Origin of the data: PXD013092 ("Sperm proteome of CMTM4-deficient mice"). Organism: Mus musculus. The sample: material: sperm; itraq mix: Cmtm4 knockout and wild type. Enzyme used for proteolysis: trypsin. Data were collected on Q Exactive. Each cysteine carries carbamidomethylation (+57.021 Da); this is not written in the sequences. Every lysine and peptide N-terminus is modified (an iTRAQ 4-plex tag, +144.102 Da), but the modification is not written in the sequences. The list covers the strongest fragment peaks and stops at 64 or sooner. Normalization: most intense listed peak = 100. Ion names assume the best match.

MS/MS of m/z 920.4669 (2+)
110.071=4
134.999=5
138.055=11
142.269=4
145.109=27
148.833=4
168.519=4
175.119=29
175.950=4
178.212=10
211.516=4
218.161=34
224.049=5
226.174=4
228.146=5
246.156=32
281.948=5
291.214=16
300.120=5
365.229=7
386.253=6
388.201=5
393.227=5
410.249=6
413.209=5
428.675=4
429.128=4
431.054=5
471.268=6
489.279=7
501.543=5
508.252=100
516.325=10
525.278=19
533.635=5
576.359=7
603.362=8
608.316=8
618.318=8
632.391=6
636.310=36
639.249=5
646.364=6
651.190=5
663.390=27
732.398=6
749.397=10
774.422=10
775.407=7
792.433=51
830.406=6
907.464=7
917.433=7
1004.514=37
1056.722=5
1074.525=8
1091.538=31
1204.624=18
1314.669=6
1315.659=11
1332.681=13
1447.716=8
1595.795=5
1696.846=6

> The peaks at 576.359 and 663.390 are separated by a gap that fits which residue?
Subtraction gives 87.031, which matches the residue mass of serine (S) (87.032).

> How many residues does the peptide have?
Peptide length = 13 residues.

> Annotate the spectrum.
145.11 → whole tag
175.12 → y1
218.16 → a1
246.16 → b1
300.12 → internal-SPD
365.23 → a2
393.23 → b2
471.27 → internal-ESK-H2O
489.28 → internal-ESK
508.25 → b3
576.36 → y3
608.32 → a4
618.32 → internal-ESKE
636.31 → b4
646.36 → y4-NH3
663.39 → y4
749.40 → b5
774.42 → y5-H2O
775.41 → y5-NH3
792.43 → y5
830.41 → internal-PDESKE
907.46 → y6
1004.51 → y7
1074.53 → y8-NH3
1091.54 → y8
1204.62 → y9
1314.67 → y10-H2O
1315.66 → y10-NH3
1332.68 → y10
1447.72 → y11

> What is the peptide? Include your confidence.
TFDQLSPDESKER, 99%

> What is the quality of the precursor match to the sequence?
Theoretical m/z = 920.4700, thus error = -3.3 ppm.

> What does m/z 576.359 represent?
Ion y3 is the peak at m/z 576.359: the last 3 residues (KER), charge 1+.